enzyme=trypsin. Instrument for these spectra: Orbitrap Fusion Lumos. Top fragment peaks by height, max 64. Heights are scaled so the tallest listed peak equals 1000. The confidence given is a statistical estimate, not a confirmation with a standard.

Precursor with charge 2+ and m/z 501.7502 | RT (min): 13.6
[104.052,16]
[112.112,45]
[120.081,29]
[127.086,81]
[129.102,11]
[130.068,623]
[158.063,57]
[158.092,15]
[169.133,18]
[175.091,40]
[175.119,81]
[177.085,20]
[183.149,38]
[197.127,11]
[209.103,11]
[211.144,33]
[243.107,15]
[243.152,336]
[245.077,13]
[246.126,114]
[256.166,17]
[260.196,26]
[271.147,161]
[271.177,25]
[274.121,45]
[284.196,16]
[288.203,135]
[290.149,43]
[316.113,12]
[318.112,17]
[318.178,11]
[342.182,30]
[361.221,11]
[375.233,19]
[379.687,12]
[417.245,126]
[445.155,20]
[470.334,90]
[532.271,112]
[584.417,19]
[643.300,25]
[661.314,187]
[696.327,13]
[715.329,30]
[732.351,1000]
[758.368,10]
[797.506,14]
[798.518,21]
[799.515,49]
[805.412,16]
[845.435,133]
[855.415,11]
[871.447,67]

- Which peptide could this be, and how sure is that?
  1. MIPEDLER (0.95)

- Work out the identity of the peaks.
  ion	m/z
Imm-M	104.05
y1-NH3	158.09
y1	175.12
b3	342.18
y6++	379.69
y3	417.25
y4	532.27
y5-H2O	643.30
y5	661.31
y6	758.37
y7	871.45